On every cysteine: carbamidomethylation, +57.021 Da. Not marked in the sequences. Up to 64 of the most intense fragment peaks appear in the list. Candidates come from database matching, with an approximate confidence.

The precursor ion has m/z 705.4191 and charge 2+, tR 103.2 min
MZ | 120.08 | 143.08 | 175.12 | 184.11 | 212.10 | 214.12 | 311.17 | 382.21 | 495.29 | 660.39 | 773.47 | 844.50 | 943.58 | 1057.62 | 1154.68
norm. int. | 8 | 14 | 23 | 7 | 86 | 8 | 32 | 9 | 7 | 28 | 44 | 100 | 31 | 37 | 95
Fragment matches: 175.12 y1 +R; 660.39 y5; 773.47 y6 +I; 844.50 y7 +A; 943.58 y8 +V; 1057.62 y9 +N; 1154.68 y10 +P; 143.08 b2 +AA; 184.11 int(PN-CO); 212.10 int(PN); 311.17 int(PNV); 382.21 int(PNVA); 495.29 int(PNVAI)
Peptide matches:
* AALPNVAIQMLLR - 99%
Mods: none
Chemical formula: C63H112N18O16S
Theoretical neutral mass: 1408.8224 Da
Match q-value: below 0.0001
Order taken from the database: Q9-L12

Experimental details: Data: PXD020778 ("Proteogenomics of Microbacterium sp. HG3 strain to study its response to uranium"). Species sampled: Microbacterium sp. The sample: strain: HG3. Proteolytic enzyme: trypsin. Instrument = Q Exactive HF.